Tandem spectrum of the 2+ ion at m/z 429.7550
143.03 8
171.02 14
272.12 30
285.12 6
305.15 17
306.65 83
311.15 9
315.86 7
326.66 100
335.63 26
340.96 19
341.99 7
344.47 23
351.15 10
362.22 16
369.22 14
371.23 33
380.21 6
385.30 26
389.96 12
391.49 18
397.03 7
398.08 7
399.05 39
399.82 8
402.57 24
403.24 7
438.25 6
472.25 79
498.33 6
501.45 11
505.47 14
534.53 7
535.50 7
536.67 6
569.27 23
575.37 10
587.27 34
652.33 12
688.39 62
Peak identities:
- 403.24: y3
- 587.27: y5
- 688.39: y6
- 380.21: y7^2
- 171.02: b2
- 272.12: b3
- 438.25: b5-18
- 143.03: a2
- 385.30: b4 or y3-18
Matches: {"(fo)-AATIAKQK": "60%", "VSTVSLPR": "10%"}

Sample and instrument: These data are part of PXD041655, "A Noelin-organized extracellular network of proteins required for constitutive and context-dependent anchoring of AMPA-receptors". Organisms in this study: Mus musculus and Rattus norvegicus. Digestion of the proteins employed trypsin. Fragmentation: CID. The fragment scans are low resolution (about ±0.5 m/z).